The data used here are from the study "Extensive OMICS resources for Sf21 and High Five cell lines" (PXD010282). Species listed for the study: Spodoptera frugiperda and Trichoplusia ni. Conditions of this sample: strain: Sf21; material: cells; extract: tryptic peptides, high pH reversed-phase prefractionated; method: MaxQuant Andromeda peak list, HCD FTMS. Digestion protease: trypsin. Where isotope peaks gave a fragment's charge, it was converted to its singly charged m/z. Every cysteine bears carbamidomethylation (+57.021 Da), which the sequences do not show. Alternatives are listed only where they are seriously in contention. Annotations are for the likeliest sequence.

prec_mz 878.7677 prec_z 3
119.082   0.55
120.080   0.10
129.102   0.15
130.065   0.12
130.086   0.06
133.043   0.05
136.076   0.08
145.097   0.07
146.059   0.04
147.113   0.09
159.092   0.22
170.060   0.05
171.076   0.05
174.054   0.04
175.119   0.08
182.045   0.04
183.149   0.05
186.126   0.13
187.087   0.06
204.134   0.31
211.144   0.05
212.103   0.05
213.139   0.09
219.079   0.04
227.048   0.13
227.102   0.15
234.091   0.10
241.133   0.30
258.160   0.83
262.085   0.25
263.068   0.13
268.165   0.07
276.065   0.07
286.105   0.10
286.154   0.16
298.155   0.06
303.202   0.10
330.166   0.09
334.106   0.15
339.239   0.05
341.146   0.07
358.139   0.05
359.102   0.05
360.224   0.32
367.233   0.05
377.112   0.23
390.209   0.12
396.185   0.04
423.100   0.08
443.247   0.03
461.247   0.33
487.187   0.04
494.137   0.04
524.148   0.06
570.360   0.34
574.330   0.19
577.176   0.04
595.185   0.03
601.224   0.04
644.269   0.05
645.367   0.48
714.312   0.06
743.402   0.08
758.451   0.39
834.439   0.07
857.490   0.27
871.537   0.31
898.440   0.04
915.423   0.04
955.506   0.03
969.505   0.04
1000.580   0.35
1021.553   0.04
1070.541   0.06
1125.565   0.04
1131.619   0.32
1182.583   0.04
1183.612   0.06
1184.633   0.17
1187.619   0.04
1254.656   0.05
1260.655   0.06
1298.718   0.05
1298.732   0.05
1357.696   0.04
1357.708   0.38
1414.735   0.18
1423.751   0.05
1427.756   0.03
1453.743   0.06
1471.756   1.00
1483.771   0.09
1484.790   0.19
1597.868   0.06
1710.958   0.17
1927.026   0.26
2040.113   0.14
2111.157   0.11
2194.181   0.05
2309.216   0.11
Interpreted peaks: 147.113 (y1), 204.134 (y2), 303.202 (y3), 360.224 (y4), 570.360 (y6), 857.490 (y8), 1298.718 (y12), 1427.756 (y13), 1484.790 (y14), 1597.868 (y15), 1710.958 (y16), 1927.026 (y18), 2040.113 (y19), 2111.157 (y20), 262.085 (b2), 377.112 (b3), 524.148 (b4), 595.185 (b5), 129.102 (y1-H2O), 130.086 (y1-NH3), 743.402 (y7-NH3), 2194.181 (y21-CH4SO), 2309.216 (y22-CH4SO), 359.102 (b3-H2O), 577.176 (b5-H2O), 644.269 (b6-CH4SO), 234.091 (a2), 268.165 (int(PLG)), 330.166 (int(LTD)), 334.106 (int(DM(+15.99)A)), 367.233 (int(PLGV)), 423.100 (int(CDM(+15.99))), 443.247 (int(LTDL)), 494.137 (int(CDM(+15.99)A)), 133.043 (immonium C(cam)), 159.092 (immonium W)
Leading candidate: TCDM(+15.99)ALTDLLGELGRDPW(+3.99)PLGVGK - probable
Mods: oxidation on M4 and oxidation to kynurenine on W18
Elemental formula: C113H184N30O38S2
Calculated mass: 2633.2829 Da
Mass error: -0.6 ppm
Bond coverage: 16 of 23
Precursor neutral mass: 2633.281 Da
Residues the ladder does not order: T1-C2, T7-D8, L13-D16, P17-W18, P19-L20